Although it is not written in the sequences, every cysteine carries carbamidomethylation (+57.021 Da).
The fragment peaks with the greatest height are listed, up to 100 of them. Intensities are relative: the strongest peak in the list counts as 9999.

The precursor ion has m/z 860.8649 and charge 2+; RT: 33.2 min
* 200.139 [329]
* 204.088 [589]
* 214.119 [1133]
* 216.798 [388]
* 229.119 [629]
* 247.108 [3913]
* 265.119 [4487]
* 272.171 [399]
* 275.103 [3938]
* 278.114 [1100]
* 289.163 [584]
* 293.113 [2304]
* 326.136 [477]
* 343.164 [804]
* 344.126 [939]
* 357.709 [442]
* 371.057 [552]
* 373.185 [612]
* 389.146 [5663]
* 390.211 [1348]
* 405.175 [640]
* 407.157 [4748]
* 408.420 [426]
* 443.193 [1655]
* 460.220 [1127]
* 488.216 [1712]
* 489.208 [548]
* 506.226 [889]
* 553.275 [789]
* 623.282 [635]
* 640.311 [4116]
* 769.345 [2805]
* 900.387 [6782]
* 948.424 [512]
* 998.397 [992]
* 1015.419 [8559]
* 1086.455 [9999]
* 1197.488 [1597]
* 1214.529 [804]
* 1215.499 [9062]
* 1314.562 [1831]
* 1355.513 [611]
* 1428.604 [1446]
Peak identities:
- y2, 289.16
- y3, 390.21
- y4, 553.28
- y5, 640.31
- y6, 769.35
- y7, 900.39
- y8, 1015.42
- y9, 1086.46
- y10, 1215.50
- y11, 1314.56
- y12, 1428.60
- b2, 293.11
- b3, 407.16
- b4, 506.23
- y3-NH3, 373.19
- y5-NH3, 623.28
- y8-NH3, 998.40
- y10-H2O, 1197.49
- b2-H2O, 275.10
- b3-H2O, 389.15
- b4-H2O, 488.22
- a2, 265.12
- int. NV, 214.12
- int. VE, 229.12
- int. YN, 278.11
- int. NVE, 343.16
Candidates, best first:
1. EYNVEAN[Deamidated]MESYTNR, probability 99%
Modified residues: deamidation on N7 | Precursor mass error: +6.2 ppm | Share of listed intensity explained: 85% | Cleavages seen: 11 of 13 | Source protein: Arylphorin (LOC113516268, Q24995) | Position in protein: 63-76 | Order taken from the database: E1-Y2, N13-R14

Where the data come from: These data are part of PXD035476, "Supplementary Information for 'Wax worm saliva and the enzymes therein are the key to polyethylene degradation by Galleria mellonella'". This one is from Galleria mellonella. Sample details: material: saliva; time: larva; medium: beeswax. Proteins were proteolysed with trypsin. Tandem mass spectra were obtained on Q Exactive HF.